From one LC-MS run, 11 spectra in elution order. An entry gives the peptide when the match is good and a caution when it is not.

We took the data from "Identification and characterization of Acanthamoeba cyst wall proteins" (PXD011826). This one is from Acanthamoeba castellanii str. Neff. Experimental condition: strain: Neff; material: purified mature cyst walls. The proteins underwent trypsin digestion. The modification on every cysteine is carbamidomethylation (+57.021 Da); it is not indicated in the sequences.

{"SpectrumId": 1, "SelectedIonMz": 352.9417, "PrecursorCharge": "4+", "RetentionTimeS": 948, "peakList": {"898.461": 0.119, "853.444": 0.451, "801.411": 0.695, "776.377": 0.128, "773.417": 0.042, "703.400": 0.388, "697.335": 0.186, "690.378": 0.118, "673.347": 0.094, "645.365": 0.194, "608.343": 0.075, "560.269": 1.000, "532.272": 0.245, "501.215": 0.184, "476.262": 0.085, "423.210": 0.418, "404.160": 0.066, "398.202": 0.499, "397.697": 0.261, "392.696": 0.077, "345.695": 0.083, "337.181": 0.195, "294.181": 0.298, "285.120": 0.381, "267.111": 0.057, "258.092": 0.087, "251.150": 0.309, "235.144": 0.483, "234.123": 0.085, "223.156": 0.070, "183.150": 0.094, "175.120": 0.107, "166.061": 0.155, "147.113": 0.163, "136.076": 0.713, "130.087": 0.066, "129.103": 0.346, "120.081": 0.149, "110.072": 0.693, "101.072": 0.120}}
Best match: HERHIQPIIHE, probability 99%
Modified residues: none
Elemental formula: C62H97N21O17
Measured neutral mass: 1407.738 Da
Ion assignments: 101.07 imm Q | 110.07 imm H | 223.16 int HI-CO | 251.15 int HI | 267.11 b2 | 285.12 y2 | 337.18 b5++ | 392.70 b6-NH3++ | 398.20 y3 | 423.21 b3 | 476.26 int HIQP | 532.27 a4 | 560.27 b4 | 608.34 y5 | 673.35 b5 | 773.42 a6 | 801.41 b6 | 898.46 b7

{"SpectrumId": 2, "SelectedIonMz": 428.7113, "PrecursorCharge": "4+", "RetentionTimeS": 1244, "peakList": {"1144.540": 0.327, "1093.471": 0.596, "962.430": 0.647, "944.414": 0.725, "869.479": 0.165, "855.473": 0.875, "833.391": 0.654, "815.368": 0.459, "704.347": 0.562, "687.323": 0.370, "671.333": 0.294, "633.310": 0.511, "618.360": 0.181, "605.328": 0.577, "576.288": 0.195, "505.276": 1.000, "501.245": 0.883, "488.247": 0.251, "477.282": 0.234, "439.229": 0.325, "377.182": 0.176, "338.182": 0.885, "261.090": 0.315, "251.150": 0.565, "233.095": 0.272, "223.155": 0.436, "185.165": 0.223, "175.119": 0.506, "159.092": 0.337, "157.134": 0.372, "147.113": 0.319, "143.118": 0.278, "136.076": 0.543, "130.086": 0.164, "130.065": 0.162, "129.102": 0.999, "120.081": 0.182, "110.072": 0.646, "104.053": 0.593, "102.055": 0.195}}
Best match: KYNVLMEEAGHTYR with an M+1 precursor, probability 99%
Modified residues: none
Elemental formula: C75H115N21O23S
Measured neutral mass: 1710.816 Da (M+1 peak)
Ion assignments: 102.06 imm E | 104.05 imm M | 110.07 imm H | 136.08 imm Y | 175.12 y1 | 233.10 int ME-CO | 261.09 int ME | 338.18 y2 | 377.18 int YNV | 439.23 y3 | 477.28 a4 | 488.25 b4-NH3 | 505.28 b4 | 576.29 y4 | 618.36 b5 | 633.31 y5 | 687.32 b12++ | 704.35 y6 | 833.39 y7 | 944.41 y8-H2O | 962.43 y8 | 1093.47 y9

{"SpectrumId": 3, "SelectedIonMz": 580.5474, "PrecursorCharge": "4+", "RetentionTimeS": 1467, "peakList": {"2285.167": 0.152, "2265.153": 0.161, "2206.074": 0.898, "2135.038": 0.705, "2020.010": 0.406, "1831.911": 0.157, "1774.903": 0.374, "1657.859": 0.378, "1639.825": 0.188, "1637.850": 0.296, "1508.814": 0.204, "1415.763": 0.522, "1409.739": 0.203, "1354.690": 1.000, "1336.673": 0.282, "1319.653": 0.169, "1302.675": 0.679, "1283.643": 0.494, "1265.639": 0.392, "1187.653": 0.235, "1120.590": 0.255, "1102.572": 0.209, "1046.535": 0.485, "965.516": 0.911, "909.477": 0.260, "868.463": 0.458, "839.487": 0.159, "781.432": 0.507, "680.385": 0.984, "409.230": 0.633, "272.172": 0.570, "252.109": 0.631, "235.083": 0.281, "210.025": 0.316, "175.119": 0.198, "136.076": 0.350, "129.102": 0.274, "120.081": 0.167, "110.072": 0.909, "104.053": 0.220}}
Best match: MQADTINQIDSDRIKDLANR with an M+2 precursor, probability 70% / something unlisted, probability 30%
Measured neutral mass: 2318.160 Da (M+2 peak)
Ion assignments: 104.05 imm M | 175.12 y1 | 1187.65 y10 | 1302.68 y11 | 1415.76 y12 | 1657.86 y14

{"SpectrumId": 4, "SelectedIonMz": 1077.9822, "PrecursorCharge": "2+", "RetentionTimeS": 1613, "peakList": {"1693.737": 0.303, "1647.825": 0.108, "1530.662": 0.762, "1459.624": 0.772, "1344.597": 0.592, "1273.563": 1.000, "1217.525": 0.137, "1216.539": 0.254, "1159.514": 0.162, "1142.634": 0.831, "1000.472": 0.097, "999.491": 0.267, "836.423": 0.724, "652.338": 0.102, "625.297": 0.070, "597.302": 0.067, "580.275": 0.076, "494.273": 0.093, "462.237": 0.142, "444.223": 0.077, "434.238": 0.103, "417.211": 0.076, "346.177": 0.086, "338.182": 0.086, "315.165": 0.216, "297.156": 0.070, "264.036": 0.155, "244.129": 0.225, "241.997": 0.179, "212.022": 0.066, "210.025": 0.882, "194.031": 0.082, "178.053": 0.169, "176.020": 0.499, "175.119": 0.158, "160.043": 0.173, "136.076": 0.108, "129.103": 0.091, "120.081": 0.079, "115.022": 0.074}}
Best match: SGVAFYADAGGCYPSSAGVYR, probability 99%
Modified residues: only the fixed ones
Elemental formula: C95H135N25O31S
Measured neutral mass: 2153.950 Da
Ion assignments: 120.08 imm F | 136.08 imm Y | 175.12 y1 | 244.13 b3 | 297.16 b4-H2O | 315.17 b4 | 338.18 y2 | 434.24 a5 | 444.22 b5-H2O | 462.24 b5 | 494.27 y4 | 597.30 a6 | 625.30 b6 | 652.34 y6 | 836.42 y8 | 999.49 y9 | 1159.51 y10 | 1216.54 y11 | 1273.56 y12 | 1344.60 y13 | 1459.62 y14 | 1530.66 y15 | 1693.74 y16

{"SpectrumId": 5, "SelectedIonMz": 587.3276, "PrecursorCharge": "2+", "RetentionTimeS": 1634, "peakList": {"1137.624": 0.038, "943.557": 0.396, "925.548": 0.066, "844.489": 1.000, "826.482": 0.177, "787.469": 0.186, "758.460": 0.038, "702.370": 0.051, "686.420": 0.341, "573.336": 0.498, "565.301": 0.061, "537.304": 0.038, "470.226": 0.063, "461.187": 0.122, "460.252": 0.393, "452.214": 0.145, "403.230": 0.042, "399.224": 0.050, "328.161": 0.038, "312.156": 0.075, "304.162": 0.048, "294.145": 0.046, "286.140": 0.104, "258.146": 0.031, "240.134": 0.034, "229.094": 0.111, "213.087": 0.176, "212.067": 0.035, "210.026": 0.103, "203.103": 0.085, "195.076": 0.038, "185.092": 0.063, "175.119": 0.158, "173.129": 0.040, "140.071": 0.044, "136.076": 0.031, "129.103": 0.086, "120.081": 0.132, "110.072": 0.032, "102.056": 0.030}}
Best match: NNVSALAVLDR with an M+2 precursor, probability 99%
Modified residues: none
Elemental formula: C49H86N16O17
Measured neutral mass: 1172.641 Da (M+2 peak)
Ion assignments: 175.12 y1 | 212.07 b2-NH3 | 229.09 b2 | 240.13 int VSA-H2O | 258.15 int VSA | 328.16 b3 | 399.22 int AVLD | 403.23 y3 | 573.34 y5 | 686.42 y6 | 826.48 y8-H2O | 844.49 y8 | 925.55 y9-H2O | 943.56 y9

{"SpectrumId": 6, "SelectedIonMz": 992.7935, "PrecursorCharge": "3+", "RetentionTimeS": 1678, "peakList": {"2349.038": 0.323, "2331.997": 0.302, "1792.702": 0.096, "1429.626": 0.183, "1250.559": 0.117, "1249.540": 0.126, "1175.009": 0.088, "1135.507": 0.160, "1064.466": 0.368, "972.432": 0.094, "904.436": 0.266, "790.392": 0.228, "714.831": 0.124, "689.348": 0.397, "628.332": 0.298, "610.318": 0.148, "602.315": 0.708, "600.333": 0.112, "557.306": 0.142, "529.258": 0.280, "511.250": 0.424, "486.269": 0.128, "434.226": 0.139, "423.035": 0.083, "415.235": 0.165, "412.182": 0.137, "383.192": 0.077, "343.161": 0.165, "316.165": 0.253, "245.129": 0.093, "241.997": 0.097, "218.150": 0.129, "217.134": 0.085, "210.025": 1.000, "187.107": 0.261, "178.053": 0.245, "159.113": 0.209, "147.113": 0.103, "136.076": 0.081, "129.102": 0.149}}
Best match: SVVDAGVPFAVAAGNEDQNACNTSPASEAK, probability 90%
Modified residues: only the fixed ones
Elemental formula: C123H194N36O48S
Measured neutral mass: 2975.359 Da
Ion assignments: 129.10 y1-H2O | 147.11 y1 | 159.11 a2 | 187.11 b2 | 217.13 int PF-CO | 218.15 y2 | 245.13 int PF | 316.17 int PFA | 343.16 int VDAG | 383.19 b4-H2O | 415.24 int VPFA | 434.23 y4 | 486.27 int PFAVA | 511.25 b6-H2O | 529.26 b6 | 557.31 int PFAVAA | 600.33 a7 | 602.32 y6 | 610.32 b7-H2O | 628.33 b7 | 689.35 y7 | 790.39 y8 | 904.44 y9 | 1064.47 y10 | 1135.51 y11 | 1249.54 y12 | 2332.00 y23-NH3 | 2349.04 y23

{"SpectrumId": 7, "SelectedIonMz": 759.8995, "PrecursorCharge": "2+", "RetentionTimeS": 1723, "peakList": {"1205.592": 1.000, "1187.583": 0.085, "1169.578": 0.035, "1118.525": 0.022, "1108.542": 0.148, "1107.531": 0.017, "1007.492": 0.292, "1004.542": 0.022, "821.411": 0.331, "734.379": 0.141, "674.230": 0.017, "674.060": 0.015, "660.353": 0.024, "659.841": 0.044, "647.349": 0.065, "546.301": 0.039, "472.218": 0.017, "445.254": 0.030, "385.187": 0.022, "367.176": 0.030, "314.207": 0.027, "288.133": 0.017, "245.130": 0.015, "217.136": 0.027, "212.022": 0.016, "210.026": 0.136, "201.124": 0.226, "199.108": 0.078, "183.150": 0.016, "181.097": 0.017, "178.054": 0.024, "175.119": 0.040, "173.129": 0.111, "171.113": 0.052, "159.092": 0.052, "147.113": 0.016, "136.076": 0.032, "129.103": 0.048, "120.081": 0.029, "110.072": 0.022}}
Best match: SLLPTWSSTTGAAAR, probability 99%
Modified residues: none
Elemental formula: C66H107N19O22
Measured neutral mass: 1517.784 Da
Ion assignments: 159.09 imm W | 171.11 int PT-CO | 173.13 a2 | 175.12 y1 | 181.10 int PT-H2O | 199.11 int PT | 201.12 b2 | 288.13 int TW | 314.21 b3 | 367.18 int PTW-H2O | 385.19 int PTW | 445.25 y5 | 472.22 int PTWS | 546.30 y6 | 647.35 y7 | 659.84 y13++ | 734.38 y8 | 821.41 y9 | 1007.49 y10 | 1108.54 y11 | 1187.58 y12-H2O | 1205.59 y12

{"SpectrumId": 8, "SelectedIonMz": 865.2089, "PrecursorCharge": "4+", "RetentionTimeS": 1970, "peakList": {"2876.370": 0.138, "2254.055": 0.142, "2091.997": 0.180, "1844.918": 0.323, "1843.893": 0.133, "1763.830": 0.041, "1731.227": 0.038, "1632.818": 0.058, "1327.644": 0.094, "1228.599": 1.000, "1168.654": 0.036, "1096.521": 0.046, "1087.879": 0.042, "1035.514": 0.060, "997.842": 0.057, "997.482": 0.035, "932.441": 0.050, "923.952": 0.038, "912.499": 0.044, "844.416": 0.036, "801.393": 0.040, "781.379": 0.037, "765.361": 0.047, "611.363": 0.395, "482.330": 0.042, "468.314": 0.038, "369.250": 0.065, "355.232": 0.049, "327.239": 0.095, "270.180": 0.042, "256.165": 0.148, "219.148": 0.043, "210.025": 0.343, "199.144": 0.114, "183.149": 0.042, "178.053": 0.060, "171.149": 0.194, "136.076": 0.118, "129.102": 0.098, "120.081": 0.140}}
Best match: VVGVLLGETNKGVVDITNSYAVPFEEDPRNPK with an M+1 precursor, probability 85% / something unlisted, probability 15%
Modified residues: none
Elemental formula: C154H246N40O50
Measured neutral mass: 3456.806 Da (M+1 peak)
Ion assignments: 120.08 imm F | 129.10 y1-H2O | 136.08 imm Y | 171.15 a2 | 199.14 b2 | 256.17 b3 | 270.18 int GVL | 327.24 a4 | 355.23 b4 | 369.25 int VGVL | 468.31 b5 | 611.36 y5 | 781.38 y13++ | 923.95 y16-NH3++ | 932.44 y16++ | 1228.60 y10 | 1327.64 y11 | 2092.00 y18 | 2876.37 y26

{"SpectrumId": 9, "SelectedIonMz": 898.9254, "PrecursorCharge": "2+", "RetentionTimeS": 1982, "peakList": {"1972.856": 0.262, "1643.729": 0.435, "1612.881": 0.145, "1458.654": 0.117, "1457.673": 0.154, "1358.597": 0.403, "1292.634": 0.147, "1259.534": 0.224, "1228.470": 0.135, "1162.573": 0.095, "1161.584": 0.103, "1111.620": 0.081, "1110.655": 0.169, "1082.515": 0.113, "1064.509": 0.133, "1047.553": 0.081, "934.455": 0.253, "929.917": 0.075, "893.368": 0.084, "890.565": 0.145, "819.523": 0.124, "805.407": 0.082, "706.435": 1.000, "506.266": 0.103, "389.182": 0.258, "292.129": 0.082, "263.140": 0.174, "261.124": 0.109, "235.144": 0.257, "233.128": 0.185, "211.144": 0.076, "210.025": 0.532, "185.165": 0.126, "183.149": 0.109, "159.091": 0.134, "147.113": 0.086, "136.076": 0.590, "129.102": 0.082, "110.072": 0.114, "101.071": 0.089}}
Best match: VYEDQNIEDAIDLMK with an M+1 precursor, probability 95%
Modified residues: none
Elemental formula: C77H122N18O29S
Measured neutral mass: 1795.836 Da (M+1 peak)
Ion assignments: 101.07 imm Q | 129.10 y1-H2O | 136.08 imm Y | 147.11 y1 | 235.14 a2 | 263.14 b2 | 506.27 y4 | 805.41 y7 | 934.46 y8 | 1161.58 y10

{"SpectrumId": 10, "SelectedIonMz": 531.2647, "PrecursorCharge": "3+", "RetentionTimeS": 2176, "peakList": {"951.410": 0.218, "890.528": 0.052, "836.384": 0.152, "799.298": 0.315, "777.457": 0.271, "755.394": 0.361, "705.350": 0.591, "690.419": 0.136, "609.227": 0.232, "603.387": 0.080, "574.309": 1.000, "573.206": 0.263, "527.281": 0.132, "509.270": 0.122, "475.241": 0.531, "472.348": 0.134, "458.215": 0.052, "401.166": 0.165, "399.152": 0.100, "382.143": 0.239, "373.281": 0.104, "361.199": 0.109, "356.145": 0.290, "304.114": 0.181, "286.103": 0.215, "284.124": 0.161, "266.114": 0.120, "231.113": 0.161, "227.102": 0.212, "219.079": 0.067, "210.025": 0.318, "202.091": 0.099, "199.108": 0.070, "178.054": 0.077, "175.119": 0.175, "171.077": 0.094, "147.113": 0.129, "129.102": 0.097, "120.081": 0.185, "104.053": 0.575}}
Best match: APVTSAIDMMVNWR with an M+1 precursor, probability 99%
Modified residues: none
Elemental formula: C69H111N19O20S2
Measured neutral mass: 1590.772 Da (M+1 peak)
Ion assignments: 104.05 imm M | 175.12 y1 | 361.20 y2 | 458.22 y3-NH3 | 475.24 y3 | 509.27 b6-H2O | 527.28 b6 | 574.31 y4 | 705.35 y5 | 755.39 b8 | 836.38 y6 | 951.41 y7

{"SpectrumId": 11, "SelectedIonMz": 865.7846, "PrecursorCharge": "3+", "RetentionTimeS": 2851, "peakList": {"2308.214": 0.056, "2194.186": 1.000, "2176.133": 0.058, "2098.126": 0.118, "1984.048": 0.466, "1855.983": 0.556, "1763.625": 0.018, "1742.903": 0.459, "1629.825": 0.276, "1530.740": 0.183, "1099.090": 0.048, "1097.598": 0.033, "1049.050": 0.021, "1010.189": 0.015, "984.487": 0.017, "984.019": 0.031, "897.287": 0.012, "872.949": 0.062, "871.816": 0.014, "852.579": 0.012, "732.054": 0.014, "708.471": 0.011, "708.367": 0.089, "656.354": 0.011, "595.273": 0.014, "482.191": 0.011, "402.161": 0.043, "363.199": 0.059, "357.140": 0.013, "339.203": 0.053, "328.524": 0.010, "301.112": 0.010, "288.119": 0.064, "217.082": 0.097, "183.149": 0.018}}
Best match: TDANPLQILVDAIINSGPREDSTR, probability 90%
Modified residues: none
Elemental formula: C109H183N33O40
Measured neutral mass: 2594.332 Da
Ion assignments: 217.08 b2 | 288.12 b3 | 301.11 int DAN | 339.20 int PLQ | 363.20 y3 | 402.16 b4 | 482.19 b5-NH3 | 595.27 b6-NH3 | 708.37 y13++ | 984.02 y18-NH3++ | 1097.60 y20++ | 1530.74 y14 | 1629.83 y15 | 1742.90 y16 | 1855.98 y17 | 1984.05 y18 | 2194.19 y20 | 2308.21 y21